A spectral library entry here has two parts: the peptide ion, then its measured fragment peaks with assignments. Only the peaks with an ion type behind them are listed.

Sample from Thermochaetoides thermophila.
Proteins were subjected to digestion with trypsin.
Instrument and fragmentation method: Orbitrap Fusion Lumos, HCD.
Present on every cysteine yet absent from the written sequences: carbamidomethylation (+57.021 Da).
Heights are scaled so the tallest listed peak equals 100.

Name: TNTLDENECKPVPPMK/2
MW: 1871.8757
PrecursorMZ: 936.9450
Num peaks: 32
216.097 21 b2
278.154 3 y2
289.132 3 internal CK
299.135 12 b3-H2O
317.145 15 b3
326.154 3 internal PPM
375.206 19 y3
412.218 4 b4-H2O
454.247 6 y4-H2O
472.258 100 y4
545.255 3 b5
664.820 3 y11^2
668.380 12 y6
722.335 4 y12^2
778.872 5 y13^2
796.475 4 y7
829.398 8 y14^2
917.384 3 b8
928.432 3 p-NH3^2
956.505 6 y8
1199.590 13 y10
1302.566 3 b11
1310.611 3 y11-H2O
1328.634 9 y11
1373.641 3 a12
1383.620 3 b12-H2O
1384.605 4 b12-NH3
1401.629 10 b12
1426.637 3 y12-NH3
1443.661 24 y12
1556.740 8 y13
1657.797 3 y14
Confidence in the match: secure, 99%

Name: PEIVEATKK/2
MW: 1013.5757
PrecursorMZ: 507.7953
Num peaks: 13
199.107 61 a2
201.123 11 internal VE-CO
227.102 100 b2
229.118 10 internal VE
230.149 9 internal TK
275.207 9 y2
340.186 36 b3
447.293 8 y4
576.335 24 y5
675.404 55 y6
788.488 87 y7
899.520 9 y8-H2O
917.530 47 y8
Confidence in the match: secure, 99%